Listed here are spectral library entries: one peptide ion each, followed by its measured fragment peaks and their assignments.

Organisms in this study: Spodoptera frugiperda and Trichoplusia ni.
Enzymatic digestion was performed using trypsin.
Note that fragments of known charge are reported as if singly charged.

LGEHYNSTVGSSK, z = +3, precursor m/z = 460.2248
129.102 <21> [y1-H2O] 130.086 <6> [y1-NH3] 136.076 <6> [immonium Y] 142.518 <2> 147.113 <20> [y1]
171.112 <5> [b2] 173.129 <7> 175.118 <5> 216.135 <7> [y2-H2O] 228.159 <3>
234.145 <36> [y2] 249.098 <8> 255.395 <4> 301.130 <6> [internal HY] 306.121 <14> [internal GEH-H2O]
321.176 <22> [y3] 324.130 <35> [internal GEH] 357.667 <5> [b6^2] 360.190 <13> [y4-H2O] 378.199 <100> [y4]
437.215 <4> [b4] 477.266 <67> [y5] 487.194 <6> [internal GEHY] 578.319 <16> [y6] 600.280 <6> [b5]
601.244 <15> 615.788 <5> 624.285 <8> [y12-H2O^2] 665.348 <14> [y7] 688.273 <4>
706.838 <4> 714.327 <15> [b6] 779.393 <14> [y8] 780.384 <5> 782.399 <5>
783.338 <5> [b7-H2O] 801.358 <13> [b7] 804.767 <4> 884.390 <12> [b8-H2O] 902.402 <5> [b8]
919.512 <41> 942.452 <32> [y9] 1061.498 <11> [y10-H2O] 1079.517 <34> [y10] 1227.246 <4>
1265.569 <65> [y12] 1382.205 <4>
P(correct): 99%

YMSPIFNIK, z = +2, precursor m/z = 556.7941
110.072 <15> 119.050 <3> 120.081 <23> [immonium F] 129.066 <3> 129.103 <13> [y1-H2O]
130.086 <8> [y1-NH3] 133.043 <3> 136.076 <68> [immonium Y] 146.060 <4> 147.113 <14> [y1]
157.097 <7> [internal SP-CO] 157.134 <3> 164.071 <3> 169.134 <4> 173.129 <3>
174.055 <5> 174.091 <7> 175.119 <13> 183.056 <7> 183.149 <16> [internal PI-CO]
185.092 <6> [internal SP] 185.128 <3> 185.165 <3> 187.145 <3> 197.129 <4>
199.180 <3> 200.139 <4> [internal NI-CO] 201.123 <4> 211.144 <11> [internal PI] 215.138 <3>
219.079 <4> [internal MS] 219.113 <100> 228.134 <3> [internal NI] 235.108 <15> 246.127 <7>
247.108 <3> 249.135 <5> 260.197 <7> [y2] 262.118 <11> [internal FN] 267.116 <72> [a2]
270.108 <3> 280.166 <7> [internal SPI-H2O] 295.112 <16> [b2] 298.176 <9> [internal SPI] 326.172 <4>
357.217 <3> [y3-NH3] 358.213 <5> [internal PIF] 374.240 <11> [y3] 375.203 <6> [internal IFN] 382.143 <3> [b3]
442.278 <5> 445.247 <4> [internal SPIF] 463.147 <3> 472.256 <14> [internal PIFN] 504.284 <4> [y4-NH3]
521.309 <26> [y4] 559.287 <9> 585.340 <5> [internal PIFNI] 634.393 <11> [y5] 644.383 <3>
672.376 <5> 731.446 <33> [y6] 800.464 <4> [y7-H2O] 818.477 <23> [y7]
P(correct): 99%

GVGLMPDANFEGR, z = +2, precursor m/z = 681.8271
120.081 <2> [immonium F] 129.102 <5> [a2] 136.076 <5> 143.118 <3> [internal GL-CO] 147.113 <2>
147.423 <1> 157.097 <3> [b2] 171.112 <2> [internal GL] 175.118 <1> [y1] 178.211 <3>
183.148 <2> 187.144 <3> 201.123 <1> 214.119 <11> [b3] 227.102 <1>
232.140 <3> [y2] 252.134 <1> 283.144 <1> 299.208 <11> [a4] 326.172 <1>
327.203 <4> [b4] 337.223 <1> 339.205 <1> 343.200 <1> 359.174 <1>
365.217 <4> 382.245 <3> 413.224 <1> 430.249 <7> 518.735 <1>
519.230 <1> 544.289 <2> 567.292 <1> 568.304 <2> 693.334 <17> [y6]
744.392 <2> 808.365 <4> [y7] 874.468 <2> 888.383 <3> [y8-NH3] 905.412 <100> [y8]
907.461 <1> 1036.451 <26> [y9] 1133.549 <1> 1134.576 <2> 1148.586 <3>
1206.557 <7> [y11]
P(correct): 99%